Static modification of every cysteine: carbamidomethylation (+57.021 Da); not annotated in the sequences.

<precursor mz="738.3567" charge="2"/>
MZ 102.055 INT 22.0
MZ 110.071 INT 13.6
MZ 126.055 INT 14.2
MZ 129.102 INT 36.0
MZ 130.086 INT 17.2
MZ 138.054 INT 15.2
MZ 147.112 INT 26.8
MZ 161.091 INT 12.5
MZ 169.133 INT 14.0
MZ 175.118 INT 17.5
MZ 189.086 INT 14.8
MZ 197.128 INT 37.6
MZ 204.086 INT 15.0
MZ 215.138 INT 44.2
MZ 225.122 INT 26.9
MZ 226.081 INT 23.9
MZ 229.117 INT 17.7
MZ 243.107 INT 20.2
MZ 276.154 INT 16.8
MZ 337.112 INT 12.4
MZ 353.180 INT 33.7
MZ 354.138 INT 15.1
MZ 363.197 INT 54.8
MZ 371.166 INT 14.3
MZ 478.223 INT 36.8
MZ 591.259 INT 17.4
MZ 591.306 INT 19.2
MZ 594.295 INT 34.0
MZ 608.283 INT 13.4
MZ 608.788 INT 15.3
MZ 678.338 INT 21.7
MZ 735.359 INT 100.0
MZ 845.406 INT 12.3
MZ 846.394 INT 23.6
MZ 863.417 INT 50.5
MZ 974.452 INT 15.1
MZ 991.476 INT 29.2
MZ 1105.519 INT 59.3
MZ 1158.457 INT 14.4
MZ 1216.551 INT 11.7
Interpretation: ELQNQQGSIDSTR
Conf.: 99%
Modifications: none
Elemental formula: C58H98N20O25
Monoisotopic mass: 1474.7012 Da
Bonds covered: 9 of 12
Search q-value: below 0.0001
Species: Sparus aurata
Neutral mass: 1474.699 Da
Peak assignments:
  735.359 y7
  1105.519 y10
  363.197 y3
  863.417 y8
  215.138 a2
  478.223 y4
  353.180 b3-18
  991.476 y9
  225.122 b2-18
  846.394 y8-17
  102.055 a1
  678.338 y6
  243.107 int. QN
  591.306 y5
  229.117 int. ID
  175.118 y1
  608.788 y11-18^2+ 13C
  974.452 y9-17
  189.086 int. ST
  371.166 int. QNQ
  608.283 y11-18^2+
  161.091 int. ST-28
  845.406 y8-18
  1216.551 y11-17

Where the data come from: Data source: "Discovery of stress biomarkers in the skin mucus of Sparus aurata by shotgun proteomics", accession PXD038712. Sample: Sparus aurata. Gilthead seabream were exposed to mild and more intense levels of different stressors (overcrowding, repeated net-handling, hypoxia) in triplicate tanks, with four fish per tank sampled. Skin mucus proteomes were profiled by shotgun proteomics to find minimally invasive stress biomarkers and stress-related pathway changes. Recorded for this sample: material: skin mucus; treatment: hypoxia. The protease here was trypsin. Analysis was carried out on Q Exactive.